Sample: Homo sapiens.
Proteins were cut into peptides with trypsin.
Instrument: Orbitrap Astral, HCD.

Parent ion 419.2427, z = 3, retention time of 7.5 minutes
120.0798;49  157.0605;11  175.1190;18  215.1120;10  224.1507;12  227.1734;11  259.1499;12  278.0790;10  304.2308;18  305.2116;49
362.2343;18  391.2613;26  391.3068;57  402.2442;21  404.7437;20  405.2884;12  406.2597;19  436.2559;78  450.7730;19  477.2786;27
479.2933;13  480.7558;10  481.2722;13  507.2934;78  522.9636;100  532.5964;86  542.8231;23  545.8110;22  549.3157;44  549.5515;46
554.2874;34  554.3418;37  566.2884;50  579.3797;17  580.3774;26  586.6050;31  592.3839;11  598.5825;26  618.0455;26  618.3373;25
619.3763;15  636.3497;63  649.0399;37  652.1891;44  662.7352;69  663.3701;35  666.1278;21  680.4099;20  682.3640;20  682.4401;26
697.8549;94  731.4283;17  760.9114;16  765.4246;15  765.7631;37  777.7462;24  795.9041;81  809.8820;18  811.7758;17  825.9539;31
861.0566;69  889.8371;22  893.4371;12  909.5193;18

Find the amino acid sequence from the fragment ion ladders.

The precursor appears at m/z 419.2427 with charge 3+; its neutral mass is 1254.706 Da.

For the y series, read from the C-terminus and start from water plus a proton (19.018):
y1 175.1190: +156.1012 = R
y3 402.2442: +227.1252 = a gap that may be A + R, or L/I + N, or Q + V (this step gives no order)
y4 549.3157: +147.0715 = F
y5 636.3497: +87.0340 = S
Last y -> MH+ (whole peptide): 619.36 = residues not identified by this step

b series, N-terminal end first, starting from the mass of a proton (1.007):
b1 436.2559: +435.2486 = M with the terminal +304.21
b2 507.2934: +71.0375 = A

Joining the ladders at b 507.2934 and y 636.3497: 113.08 = L/I

The steps fix (tmtpro)-MALSF{227.1252}R, where a mass stands for residues that they leave open. L = Leu or Ile.

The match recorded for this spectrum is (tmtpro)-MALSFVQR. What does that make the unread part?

- VQ: calculated 227.127, observed 227.1252
Its calculated mass is 1254.708 Da, and the precursor gives 1254.706.

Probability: 0.99
Annotation:
mz,ion
507.2934,b2
436.2559,b1
636.3497,y5
120.0798,imm(F)
549.3157,y4
618.3373,y5-H2O
402.2442,y3
175.1190,y1
731.4283,y6-H2O
479.2933,a2
592.3839,a3